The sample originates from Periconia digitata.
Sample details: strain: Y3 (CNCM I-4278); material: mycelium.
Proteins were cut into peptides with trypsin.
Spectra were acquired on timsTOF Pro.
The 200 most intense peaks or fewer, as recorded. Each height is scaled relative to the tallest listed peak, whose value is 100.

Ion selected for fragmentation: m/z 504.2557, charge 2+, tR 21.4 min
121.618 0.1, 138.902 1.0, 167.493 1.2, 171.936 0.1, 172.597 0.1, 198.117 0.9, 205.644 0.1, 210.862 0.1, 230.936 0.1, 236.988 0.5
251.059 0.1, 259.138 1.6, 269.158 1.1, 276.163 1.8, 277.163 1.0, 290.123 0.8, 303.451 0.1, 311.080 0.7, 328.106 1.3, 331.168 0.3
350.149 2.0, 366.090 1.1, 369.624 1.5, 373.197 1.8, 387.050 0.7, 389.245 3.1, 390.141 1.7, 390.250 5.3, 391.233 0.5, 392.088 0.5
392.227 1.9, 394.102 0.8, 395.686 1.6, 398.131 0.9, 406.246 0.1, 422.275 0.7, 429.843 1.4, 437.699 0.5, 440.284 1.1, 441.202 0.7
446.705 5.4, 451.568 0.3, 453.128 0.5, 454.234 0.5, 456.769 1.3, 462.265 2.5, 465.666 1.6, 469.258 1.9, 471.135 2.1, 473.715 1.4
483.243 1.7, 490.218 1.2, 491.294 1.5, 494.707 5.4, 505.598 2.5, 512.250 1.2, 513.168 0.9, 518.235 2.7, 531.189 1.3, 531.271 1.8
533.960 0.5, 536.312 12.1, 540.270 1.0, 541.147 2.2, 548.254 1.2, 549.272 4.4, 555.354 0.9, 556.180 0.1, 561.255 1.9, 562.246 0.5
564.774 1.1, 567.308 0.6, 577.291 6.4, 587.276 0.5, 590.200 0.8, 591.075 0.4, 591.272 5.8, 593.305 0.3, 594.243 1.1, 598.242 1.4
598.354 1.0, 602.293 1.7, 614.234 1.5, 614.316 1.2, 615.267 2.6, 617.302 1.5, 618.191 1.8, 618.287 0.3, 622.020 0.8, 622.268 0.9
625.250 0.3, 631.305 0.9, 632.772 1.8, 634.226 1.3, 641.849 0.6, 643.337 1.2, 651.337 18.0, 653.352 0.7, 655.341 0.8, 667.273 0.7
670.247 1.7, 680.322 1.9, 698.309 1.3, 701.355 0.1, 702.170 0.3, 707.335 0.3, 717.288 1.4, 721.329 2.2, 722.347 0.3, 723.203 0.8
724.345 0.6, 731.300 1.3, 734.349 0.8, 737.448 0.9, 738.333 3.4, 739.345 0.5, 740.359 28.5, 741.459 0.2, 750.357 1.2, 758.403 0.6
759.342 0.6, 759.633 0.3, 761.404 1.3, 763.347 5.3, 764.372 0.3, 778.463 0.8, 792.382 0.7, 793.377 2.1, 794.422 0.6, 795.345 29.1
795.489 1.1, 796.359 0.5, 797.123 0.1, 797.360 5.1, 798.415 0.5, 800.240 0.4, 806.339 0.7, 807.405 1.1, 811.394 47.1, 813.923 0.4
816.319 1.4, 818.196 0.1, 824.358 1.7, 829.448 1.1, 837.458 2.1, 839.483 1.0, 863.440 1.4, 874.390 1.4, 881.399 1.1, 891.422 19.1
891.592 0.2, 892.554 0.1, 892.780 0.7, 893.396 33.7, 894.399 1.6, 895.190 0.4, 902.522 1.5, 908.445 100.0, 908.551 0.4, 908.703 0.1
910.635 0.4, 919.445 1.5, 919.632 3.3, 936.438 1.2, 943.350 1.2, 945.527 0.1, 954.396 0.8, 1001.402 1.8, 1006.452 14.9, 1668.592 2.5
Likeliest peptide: VPAYDAPFK
Posterior probability: 0.99
Chemical formula: C49H70N10O13
Calculated monoisotopic mass: 1006.5124 Da
Mass error: -15.4 ppm
Organism: Periconia digitata
Ion assignments: 908.445 -> y8; 811.394 -> y7; 740.359 -> y6; 891.422 -> y8-NH3; 577.291 -> y5; 462.265 -> y4; 793.377 -> y7-H2O; 617.302 -> b6; 391.233 -> y3; 722.347 -> y6-H2O